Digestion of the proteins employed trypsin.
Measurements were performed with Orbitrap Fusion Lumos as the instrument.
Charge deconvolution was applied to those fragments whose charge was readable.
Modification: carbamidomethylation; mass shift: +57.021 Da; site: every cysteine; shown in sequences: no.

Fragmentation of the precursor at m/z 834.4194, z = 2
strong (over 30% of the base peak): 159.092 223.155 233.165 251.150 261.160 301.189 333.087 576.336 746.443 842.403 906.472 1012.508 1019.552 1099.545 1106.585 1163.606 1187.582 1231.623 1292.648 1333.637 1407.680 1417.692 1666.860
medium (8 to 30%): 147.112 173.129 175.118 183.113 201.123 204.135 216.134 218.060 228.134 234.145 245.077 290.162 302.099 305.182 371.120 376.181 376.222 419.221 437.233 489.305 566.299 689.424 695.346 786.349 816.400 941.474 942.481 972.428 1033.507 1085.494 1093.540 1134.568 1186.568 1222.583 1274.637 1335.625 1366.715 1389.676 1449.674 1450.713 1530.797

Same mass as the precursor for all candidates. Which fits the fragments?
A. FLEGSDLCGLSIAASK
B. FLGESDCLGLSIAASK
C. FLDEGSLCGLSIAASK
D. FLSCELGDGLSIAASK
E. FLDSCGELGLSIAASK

FLDEGSLCGLSIAASK (C). Matched b and y ions by option: 13 for A, 12 for B, 16 for C, 10 for D and 12 for E.

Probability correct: 0.99
Explained peaks: 233.165 -> a2 | 1407.680 -> y14 | 906.472 -> y9 | 1163.606 -> y12 | 1019.552 -> y10 | 576.336 -> y6 | 746.443 -> y8 | 1292.648 -> y13 | 1106.585 -> y11 | 261.160 -> b2 | 376.222 -> y4 | 234.145 -> y2 | 305.182 -> y3 | 376.181 -> b3 | 489.305 -> y5 | 302.099 -> internal DEG | 147.112 -> y1 | 245.077 -> internal DE | 1274.637 -> y13-H2O | 218.060 -> internal CG | 183.113 -> internal SL-H2O | 173.129 -> internal SL-CO | 216.134 -> y2-H2O | 201.123 -> internal SL | 689.424 -> y7 | 695.346 -> y14-H2O++ | 1389.676 -> y14-H2O